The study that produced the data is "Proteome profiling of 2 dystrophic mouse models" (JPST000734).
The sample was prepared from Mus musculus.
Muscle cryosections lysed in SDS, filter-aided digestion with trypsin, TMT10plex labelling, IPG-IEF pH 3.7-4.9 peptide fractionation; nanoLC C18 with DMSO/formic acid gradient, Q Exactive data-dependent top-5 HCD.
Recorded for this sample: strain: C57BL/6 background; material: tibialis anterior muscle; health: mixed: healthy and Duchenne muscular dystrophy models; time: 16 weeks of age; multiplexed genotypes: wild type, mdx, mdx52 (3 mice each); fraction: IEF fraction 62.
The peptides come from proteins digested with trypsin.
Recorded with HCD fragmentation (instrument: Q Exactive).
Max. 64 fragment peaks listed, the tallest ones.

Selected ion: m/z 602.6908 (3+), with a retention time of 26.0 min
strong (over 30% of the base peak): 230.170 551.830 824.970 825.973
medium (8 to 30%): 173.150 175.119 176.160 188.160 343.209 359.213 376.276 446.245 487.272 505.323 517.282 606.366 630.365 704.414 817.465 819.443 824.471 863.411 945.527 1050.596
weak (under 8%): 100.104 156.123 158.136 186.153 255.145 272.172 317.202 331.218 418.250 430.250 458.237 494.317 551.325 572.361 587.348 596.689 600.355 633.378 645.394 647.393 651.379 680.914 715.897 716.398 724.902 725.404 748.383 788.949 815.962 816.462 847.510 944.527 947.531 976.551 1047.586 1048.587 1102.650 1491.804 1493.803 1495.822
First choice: [+229.1629]-SEALK[+229.1629]DAQEK[+229.1629] [0.99]
Formula: C70[13C]12H139N16[15N]3O25; Monoisotopic mass: 1805.0503 Da; Explained intensity: 48%; Cleavages seen: 9 of 9; Observed mass: 1805.051 Da; Specificity: one end was not made by the enzyme; Order not shown by the fragments: none
Fragment annotation:
230.170  intact tag
317.202  b1
376.276  y1
418.250  a2
446.245  b2
494.317  b5^2+
505.323  y2
517.282  b3
551.830  b6^2+
587.348  b7^2+
596.689  prec-18^3+
630.365  b4
633.378  y3
645.394  y7^2+
651.379  b8^2+
680.914  y8^2+
704.414  y4
715.897  b9^2+
716.398  b9^2+ M+1
819.443  y5
1102.650  b6